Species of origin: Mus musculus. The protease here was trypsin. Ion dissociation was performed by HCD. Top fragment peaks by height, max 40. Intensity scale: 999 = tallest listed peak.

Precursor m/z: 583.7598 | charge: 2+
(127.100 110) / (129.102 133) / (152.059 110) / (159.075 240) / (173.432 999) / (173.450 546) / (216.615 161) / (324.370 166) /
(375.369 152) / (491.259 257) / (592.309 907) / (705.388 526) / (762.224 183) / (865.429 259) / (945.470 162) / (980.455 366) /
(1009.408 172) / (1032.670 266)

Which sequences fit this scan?
GEDC[Carbamidomethyl]LTSQTR - confident

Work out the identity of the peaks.
159.075 (a2) | 491.259 (y4) | 592.309 (y5) | 705.388 (y6) | 865.429 (y7) | 980.455 (y8)

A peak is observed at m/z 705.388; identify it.
The peak at m/z 705.388 is the ion y6, which here means the last 6 residues (LTSQTR), charge 1+.

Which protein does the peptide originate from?
DnaJ homolog subfamily C member 10 (Dnajc10, Q9DC23), residues 267 to 276.

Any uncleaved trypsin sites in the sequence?
It has none.

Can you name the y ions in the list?
y4, y5, y6, y7 and y8.